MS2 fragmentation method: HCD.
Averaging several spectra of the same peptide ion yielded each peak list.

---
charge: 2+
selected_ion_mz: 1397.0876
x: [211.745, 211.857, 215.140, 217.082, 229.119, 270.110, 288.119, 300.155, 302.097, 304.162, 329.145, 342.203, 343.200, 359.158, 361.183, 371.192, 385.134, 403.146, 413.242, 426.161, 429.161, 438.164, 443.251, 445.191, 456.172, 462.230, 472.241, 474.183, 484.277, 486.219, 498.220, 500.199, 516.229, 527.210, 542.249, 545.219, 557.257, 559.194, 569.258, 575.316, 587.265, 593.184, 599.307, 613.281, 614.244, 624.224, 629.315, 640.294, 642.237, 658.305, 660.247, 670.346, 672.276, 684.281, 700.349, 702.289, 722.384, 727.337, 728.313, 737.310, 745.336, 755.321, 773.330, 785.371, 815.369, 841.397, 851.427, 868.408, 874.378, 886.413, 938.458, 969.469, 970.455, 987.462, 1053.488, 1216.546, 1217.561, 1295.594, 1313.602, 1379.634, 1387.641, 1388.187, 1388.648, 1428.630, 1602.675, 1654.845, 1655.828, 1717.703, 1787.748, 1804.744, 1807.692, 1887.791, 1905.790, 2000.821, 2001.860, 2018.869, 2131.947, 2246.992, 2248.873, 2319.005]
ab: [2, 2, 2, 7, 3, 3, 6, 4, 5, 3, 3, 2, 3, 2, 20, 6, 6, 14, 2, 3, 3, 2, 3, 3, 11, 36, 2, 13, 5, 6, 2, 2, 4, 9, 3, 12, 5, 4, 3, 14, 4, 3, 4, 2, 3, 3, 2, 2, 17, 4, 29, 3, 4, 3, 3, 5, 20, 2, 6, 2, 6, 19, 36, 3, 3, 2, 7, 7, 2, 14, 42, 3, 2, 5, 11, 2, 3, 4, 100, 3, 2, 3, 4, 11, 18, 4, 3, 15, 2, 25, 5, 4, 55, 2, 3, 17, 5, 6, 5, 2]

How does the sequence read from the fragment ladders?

Precursor m/z 1397.0876, charge 2+, neutral mass 2792.161 Da.

Beginning at water plus a proton (19.018), read the y ions from the C-terminus:
y2 304.162: +285.144 = possibly E + R, or V + W
y3 361.183: +57.021 = G
y4 462.230: +101.047 = T
y5 575.316: +113.086 = L/I
y6 722.384: +147.068 = F
y7 851.427: +129.043 = E
y8 938.458: +87.031 = S
y9 1053.488: +115.030 = D
y10 1216.546: +163.058 = Y
y11 1313.602: +97.056 = P
y12 1428.630: +115.028 = D
How far from the last y ion to MH+? 1364.54 = a gap (residues unknown)

The b ions, taken from the N-terminus, build up from a proton (1.007):
b2 217.082: +216.075 = possibly C + L/I, or D + T, or E + S
b3 288.119: +71.037 = A
b4 403.146: +115.027 = D
b5 474.183: +71.037 = A
b6 545.219: +71.036 = A
b7 660.247: +115.028 = D
b8 773.330: +113.083 = L/I
b9 886.413: +113.083 = L/I
b10 987.462: +101.049 = T

b 987.462 plus y 1428.630 differs from the neutral mass plus two protons by 378.08 = a gap (residues unknown)

Result: {216.075}ADAADLLT{378.08}DPYDSEFLTG{285.144}, incomplete where a mass is shown. I and L are not distinguished.

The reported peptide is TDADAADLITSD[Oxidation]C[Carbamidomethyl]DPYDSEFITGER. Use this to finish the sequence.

216.075 = TD (calculated 216.075)
378.08 = SD[Oxidation]C[Carbamidomethyl] (calculated 378.085)
285.144 = ER (calculated 285.144)
The peptide's calculated mass is 2792.161 Da.

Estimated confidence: almost certain
Fragment ions: y2 (304.162), y3 (361.183), y4 (462.230), y5 (575.316), y6 (722.384), y7 (851.427), y8 (938.458), y9 (1053.488), y10 (1216.546), y11 (1313.602), y12 (1428.630), b2 (217.082), b3 (288.119), b4 (403.146), b5 (474.183), b6 (545.219), b7 (660.247), b8 (773.330), b9 (886.413), b10 (987.462), y11-H2O (1295.594), b3-H2O (270.110), b4-H2O (385.134), b5-H2O (456.172), b6-H2O (527.210), b7-H2O (642.237), b8-H2O (755.321), b9-H2O (868.408), a8 (745.336), int IT (215.140), int DL (229.119), int ADL (300.155), int DAD (302.097), int ADAA (329.145), int DLI (342.203), int AADL (371.192), int ADLI (413.242), int DLIT (443.251), y10 iso1 (1217.561)